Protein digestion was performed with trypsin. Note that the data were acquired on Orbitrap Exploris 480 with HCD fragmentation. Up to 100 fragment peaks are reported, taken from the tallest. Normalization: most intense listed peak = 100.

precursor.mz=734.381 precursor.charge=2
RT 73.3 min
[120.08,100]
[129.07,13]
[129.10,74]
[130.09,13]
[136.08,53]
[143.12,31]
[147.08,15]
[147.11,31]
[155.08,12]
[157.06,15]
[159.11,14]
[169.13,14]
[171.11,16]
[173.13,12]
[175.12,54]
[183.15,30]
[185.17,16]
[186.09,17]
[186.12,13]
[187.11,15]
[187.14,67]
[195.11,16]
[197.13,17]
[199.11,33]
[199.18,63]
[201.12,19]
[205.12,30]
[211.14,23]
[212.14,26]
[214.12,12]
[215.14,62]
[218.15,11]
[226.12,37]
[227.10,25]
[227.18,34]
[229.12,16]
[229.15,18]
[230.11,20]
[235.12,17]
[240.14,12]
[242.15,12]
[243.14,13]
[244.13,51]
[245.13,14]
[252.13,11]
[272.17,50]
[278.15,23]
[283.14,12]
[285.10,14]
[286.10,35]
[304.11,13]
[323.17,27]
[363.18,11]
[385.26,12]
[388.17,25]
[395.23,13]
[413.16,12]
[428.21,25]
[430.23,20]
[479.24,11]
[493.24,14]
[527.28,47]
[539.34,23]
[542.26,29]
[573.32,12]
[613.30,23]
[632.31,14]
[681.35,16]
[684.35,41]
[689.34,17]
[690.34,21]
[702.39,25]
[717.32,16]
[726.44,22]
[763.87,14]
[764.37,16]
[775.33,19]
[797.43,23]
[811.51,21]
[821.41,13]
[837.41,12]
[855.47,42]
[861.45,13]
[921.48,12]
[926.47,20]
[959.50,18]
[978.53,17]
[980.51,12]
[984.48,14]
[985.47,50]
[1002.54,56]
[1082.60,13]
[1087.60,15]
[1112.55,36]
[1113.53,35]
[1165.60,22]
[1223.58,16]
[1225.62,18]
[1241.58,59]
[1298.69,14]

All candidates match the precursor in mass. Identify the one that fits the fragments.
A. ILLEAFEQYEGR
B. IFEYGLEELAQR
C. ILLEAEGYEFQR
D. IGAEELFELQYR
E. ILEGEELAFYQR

Best fit: E
Matched b and y fragment ions: 3 for A, 2 for B, 4 for C, 3 for D and 9 for E.

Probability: 0.99
Peak identities: 120.08 immonium F | 136.08 immonium Y | 175.12 y1 | 199.18 a2 | 227.18 b2 | 395.23 b4-H2O | 613.30 y4 | 684.35 y5 | 797.43 y6 | 926.47 y7 | 1112.55 y9 | 1165.60 b10 | 1223.58 y10-H2O | 1241.58 y10